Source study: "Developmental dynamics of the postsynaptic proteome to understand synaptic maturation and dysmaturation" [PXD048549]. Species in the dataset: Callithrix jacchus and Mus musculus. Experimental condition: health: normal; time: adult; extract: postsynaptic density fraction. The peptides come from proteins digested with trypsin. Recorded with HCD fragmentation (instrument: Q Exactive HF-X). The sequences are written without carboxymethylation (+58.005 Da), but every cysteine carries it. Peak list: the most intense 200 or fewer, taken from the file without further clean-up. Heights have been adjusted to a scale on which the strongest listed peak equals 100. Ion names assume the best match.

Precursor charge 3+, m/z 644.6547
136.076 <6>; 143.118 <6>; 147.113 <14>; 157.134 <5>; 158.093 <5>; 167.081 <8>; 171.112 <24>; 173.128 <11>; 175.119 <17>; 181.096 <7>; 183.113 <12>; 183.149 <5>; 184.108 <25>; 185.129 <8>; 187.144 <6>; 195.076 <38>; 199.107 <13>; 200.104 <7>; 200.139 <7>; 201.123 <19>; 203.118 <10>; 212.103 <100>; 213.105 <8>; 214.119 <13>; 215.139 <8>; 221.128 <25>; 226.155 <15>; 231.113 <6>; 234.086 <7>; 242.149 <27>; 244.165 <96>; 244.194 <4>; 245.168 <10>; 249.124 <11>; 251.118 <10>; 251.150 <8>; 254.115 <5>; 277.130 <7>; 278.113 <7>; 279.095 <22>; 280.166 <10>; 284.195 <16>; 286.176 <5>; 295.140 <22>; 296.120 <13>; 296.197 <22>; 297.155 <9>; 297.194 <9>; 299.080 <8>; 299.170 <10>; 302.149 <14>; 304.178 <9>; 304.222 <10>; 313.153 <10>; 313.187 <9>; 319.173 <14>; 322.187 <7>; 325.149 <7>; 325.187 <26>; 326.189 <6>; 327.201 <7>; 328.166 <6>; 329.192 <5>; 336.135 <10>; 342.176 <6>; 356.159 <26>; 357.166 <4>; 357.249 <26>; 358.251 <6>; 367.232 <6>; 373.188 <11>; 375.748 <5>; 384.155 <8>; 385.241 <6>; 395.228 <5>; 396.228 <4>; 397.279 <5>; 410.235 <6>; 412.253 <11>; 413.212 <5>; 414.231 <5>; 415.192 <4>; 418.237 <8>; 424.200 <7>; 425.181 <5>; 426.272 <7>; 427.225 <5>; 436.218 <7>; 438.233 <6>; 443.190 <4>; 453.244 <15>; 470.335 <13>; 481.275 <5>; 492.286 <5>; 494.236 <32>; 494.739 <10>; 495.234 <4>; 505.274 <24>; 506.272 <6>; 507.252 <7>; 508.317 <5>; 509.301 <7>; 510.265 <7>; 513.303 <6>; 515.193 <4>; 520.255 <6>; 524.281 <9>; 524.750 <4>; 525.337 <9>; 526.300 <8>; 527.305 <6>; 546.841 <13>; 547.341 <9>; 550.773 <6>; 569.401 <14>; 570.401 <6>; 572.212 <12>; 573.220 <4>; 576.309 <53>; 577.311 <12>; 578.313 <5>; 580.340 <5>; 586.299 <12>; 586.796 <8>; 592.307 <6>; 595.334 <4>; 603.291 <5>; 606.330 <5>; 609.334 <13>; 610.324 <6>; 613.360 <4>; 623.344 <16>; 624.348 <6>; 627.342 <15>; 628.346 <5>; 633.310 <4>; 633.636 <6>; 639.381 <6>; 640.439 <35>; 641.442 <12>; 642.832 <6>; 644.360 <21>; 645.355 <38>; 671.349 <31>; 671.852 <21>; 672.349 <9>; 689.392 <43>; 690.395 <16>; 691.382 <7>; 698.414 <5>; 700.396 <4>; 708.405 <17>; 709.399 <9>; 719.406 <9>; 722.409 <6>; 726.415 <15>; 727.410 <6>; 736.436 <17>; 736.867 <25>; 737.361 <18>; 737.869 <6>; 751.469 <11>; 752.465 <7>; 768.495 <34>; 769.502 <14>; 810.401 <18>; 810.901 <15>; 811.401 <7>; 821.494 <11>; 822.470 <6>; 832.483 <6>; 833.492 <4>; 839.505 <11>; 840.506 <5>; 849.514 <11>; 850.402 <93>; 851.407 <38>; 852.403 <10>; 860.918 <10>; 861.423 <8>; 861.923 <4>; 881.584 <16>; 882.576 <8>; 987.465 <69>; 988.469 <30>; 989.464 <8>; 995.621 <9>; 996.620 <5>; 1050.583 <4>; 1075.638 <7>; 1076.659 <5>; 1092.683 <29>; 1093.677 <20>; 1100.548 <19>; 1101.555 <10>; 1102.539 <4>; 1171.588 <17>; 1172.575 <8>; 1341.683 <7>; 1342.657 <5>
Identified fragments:
y(1) +R	175.119
y(3) +GS	319.173
y(4) +V	418.237
y(5) +S	505.274
y(6) +A	576.309
y(7) +I	689.392
y(8) +C	850.402
y(9) +H	987.465
y(9)²⁺	494.236
y(10) +L	1100.548
y(10)²⁺	550.773
y(11) +A	1171.588
y(11)²⁺	586.299
y(12)²⁺ +L	642.832
y(13) +G	1341.683
y(13)²⁺	671.349
y(14)²⁺ +M	736.867
y(15)²⁺ +F	810.401
y(16)²⁺ +T	860.918
b(2) +NP	212.103
b(3) +T	313.153
y(1)-NH3	158.093
y(3)-NH3	302.149
b(2)-NH3	195.076
b(3)-H2O	295.140
b(3)-NH3	296.120
b(4)-NH3	443.190
a(2)	184.108
int GL-CO	143.118
int LA-CO	157.134
int GL	171.112
int PT-H2O	181.096
int LA	185.129
int PT	199.107
int TF-CO	221.128
int TF-H2O	231.113
int GLA	242.149
int TF	249.124
int LH	251.150
int HC	299.080
int ALH	322.187
int FMG	336.135
int MGLA	373.188
b(2) M+1	213.105
y(9)²⁺ M+1	494.739
y(6) M+1	577.311
y(6) M+2	578.313
y(11)²⁺ M+1	586.796
y(13)²⁺ M+1	671.852
y(13)²⁺ M+2	672.349
y(7) M+1	690.395
y(15)²⁺ M+1	810.901
y(15)²⁺ M+2	811.401
y(8) M+1	851.407
y(8) M+2	852.403
y(16)²⁺ M+1	861.423
y(16)²⁺ M+2	861.923
y(9) M+1	988.469
y(9) M+2	989.464
y(10) M+1	1101.555
Best hit: NPTFMGLALHCIASVGSR
Probability: 99%
Modifications: only the fixed ones
Mass error: +1.5 ppm
Matched intensity: 44%
Stretches of unproven order: N1-P2, G16-S17